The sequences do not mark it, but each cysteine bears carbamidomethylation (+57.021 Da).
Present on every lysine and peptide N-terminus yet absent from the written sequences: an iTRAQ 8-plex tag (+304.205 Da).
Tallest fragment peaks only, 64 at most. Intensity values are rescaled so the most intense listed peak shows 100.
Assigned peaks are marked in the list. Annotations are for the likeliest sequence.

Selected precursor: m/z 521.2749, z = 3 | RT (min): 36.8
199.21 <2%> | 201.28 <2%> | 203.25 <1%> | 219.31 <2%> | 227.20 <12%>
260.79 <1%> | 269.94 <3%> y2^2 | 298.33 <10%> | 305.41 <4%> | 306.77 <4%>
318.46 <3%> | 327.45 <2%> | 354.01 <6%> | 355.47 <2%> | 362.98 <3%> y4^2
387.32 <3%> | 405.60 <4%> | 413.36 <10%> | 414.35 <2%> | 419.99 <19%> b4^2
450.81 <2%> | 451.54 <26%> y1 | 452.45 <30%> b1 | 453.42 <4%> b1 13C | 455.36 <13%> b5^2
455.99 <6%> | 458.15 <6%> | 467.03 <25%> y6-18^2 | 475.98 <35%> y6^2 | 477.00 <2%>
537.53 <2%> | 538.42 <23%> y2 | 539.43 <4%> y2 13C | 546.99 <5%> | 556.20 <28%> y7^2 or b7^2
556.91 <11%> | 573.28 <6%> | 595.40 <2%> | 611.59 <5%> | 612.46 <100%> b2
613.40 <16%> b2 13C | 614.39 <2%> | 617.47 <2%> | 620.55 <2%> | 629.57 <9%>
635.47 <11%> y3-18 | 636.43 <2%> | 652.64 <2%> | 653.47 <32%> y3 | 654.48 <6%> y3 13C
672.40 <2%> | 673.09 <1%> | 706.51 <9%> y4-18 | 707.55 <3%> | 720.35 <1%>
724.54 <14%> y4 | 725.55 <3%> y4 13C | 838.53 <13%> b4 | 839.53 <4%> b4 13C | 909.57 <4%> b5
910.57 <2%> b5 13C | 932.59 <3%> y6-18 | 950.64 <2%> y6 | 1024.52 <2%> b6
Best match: FCPEADSK (confident, 99%)
Chemical formula: C54[13C]14H108N16[15N]2O21S
Precursor mass error: -2.5 ppm
Explained intensity: 75%
Backbone bonds with an ion: 6 of 7
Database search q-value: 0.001
Observed mass: 1560.803 Da

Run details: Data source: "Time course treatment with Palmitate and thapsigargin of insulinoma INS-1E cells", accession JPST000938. Source organism: Rattus rattus. Sample conditions: material: INS-1E insulinoma cells; strain: INS-1E. Digestion protease: trypsin. Mass spectrometer LTQ Orbitrap Velos, fragmentation CID. Low-resolution MS/MS; allow 0.5 m/z on fragment masses.